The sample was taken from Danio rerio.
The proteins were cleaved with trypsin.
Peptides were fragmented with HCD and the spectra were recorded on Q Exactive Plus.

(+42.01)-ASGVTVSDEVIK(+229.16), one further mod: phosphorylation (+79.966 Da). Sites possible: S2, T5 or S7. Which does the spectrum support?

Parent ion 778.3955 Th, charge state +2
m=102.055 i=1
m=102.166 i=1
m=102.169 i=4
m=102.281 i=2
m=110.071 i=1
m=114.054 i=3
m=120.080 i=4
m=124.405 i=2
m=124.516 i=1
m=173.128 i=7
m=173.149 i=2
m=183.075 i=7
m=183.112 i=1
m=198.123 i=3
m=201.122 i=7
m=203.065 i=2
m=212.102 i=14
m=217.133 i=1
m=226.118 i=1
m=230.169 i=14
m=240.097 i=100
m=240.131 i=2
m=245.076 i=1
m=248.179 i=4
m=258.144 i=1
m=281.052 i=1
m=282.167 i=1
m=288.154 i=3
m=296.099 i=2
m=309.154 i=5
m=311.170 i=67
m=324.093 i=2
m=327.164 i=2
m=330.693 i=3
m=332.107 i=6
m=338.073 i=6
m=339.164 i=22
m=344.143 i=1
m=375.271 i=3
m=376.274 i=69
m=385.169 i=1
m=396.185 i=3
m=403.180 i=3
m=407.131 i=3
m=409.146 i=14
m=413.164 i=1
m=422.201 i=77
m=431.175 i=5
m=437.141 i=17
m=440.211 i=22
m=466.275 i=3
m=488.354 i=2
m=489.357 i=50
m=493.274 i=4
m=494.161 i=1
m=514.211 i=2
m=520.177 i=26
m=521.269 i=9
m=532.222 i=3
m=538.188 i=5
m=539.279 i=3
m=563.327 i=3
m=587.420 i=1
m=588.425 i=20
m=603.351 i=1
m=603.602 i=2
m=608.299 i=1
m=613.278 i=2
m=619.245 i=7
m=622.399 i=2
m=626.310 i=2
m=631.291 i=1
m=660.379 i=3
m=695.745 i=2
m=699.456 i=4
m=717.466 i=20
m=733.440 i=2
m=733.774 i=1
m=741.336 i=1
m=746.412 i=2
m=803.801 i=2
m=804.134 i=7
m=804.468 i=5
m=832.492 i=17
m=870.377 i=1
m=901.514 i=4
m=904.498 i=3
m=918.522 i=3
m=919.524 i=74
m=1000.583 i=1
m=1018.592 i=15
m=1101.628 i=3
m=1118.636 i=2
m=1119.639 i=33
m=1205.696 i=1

The modified site is S2, giving (+42.01)-AS(+79.97)GVTVSDEVIK(+229.16). With the modification on S2 there is a fit to b3 at 338.073, b4 at 437.141 and y8 at 1119.639; with it on T5 there is not. Supporting ion data: b4 at 437.141, y6 at 919.524 and y8 at 1119.639. Fit: S2, not S7.

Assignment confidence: almost certain, 99%
Annotation:
376.274 → y1
489.357 → y2
588.425 → y3
717.466 → y4
832.492 → y5
919.524 → y6
1018.592 → y7
1119.639 → y8
114.054 → b1
281.052 → b2
338.073 → b3
437.141 → b4
538.188 → b5
699.456 → y4-H2O
901.514 → y6-H2O
1000.583 → y7-H2O
1101.628 → y8-H2O
183.075 → b2-H3PO4
240.097 → b3-H3PO4
339.164 → b4-H3PO4
440.211 → b5-H3PO4
520.177 → b5-H2O
539.279 → b6-H3PO4
619.245 → b6-H2O
626.310 → b7-H3PO4
741.336 → b8-H3PO4
870.377 → b9-H3PO4
409.146 → a4
173.128 → int VT-CO
183.112 → int VT-H2O
201.122 → int VT
203.065 → int SD
240.131 → int GVT-H2O
245.076 → int DE
258.144 → int GVT
288.154 → int TVS
324.093 → int S(+79.97)GV
332.107 → int SDE
344.143 → int DEV
403.180 → int TVSD
431.175 → int VSDE
102.055 → immonium E
230.169 → whole tag